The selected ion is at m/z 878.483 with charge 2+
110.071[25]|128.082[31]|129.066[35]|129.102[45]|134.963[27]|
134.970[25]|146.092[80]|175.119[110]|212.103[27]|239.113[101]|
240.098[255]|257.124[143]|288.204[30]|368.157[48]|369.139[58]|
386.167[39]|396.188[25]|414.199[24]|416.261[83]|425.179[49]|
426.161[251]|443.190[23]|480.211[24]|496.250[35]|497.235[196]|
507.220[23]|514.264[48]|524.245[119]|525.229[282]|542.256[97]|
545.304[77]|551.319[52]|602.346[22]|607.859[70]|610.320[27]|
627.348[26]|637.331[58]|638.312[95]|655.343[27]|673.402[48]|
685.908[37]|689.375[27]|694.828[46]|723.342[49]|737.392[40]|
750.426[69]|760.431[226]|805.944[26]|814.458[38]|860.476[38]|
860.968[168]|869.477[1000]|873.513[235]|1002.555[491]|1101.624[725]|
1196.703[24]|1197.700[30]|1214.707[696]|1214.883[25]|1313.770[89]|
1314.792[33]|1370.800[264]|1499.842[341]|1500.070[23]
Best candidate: QQEGVIVELSKEQIR
Conf.: 80%
Next best: QQEGVIVEISKEQIR - 20%
Fragment matches, taking the likeliest candidate: 175.12 y1, 239.11 b2-H2O, 240.10 b2-NH3, 257.12 b2, 288.20 y2, 368.16 b3-H2O, 369.14 b3-NH3, 386.17 b3, 414.20 internal QEGV, 416.26 y3, 425.18 b4-H2O, 426.16 b4-NH3, 443.19 b4, 514.26 a5, 524.25 b5-H2O, 525.23 b5-NH3, 542.26 b5, 545.30 y4, 551.32 y9^2+, 607.86 y10^2+, 627.35 a6, 637.33 b6-H2O, 638.31 b6-NH3, 655.34 b6, 673.40 y5, 685.91 y12^2+, 737.39 b7-NH3, 750.43 y13^2+, 760.43 y6, 805.94 y14-NH3^2+, 814.46 y14^2+, 869.48 precursor-H2O^2+, 873.51 y7, 1002.56 y8, 1101.62 y9, 1196.70 y10-H2O, 1197.70 y10-NH3, 1214.71 y10, 1313.77 y11, 1370.80 y12, 1499.84 y13

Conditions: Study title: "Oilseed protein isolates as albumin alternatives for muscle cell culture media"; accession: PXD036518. Experimental condition: organism: Glycine max; material: soybean protein isolate; extract: alkaline extraction, acid precipitation, soluble at pH 7.2, ultrafiltration 3 kDa. Protease used: trypsin. Spectra were acquired by HCD fragmentation; the instrument was Orbitrap Exploris 480.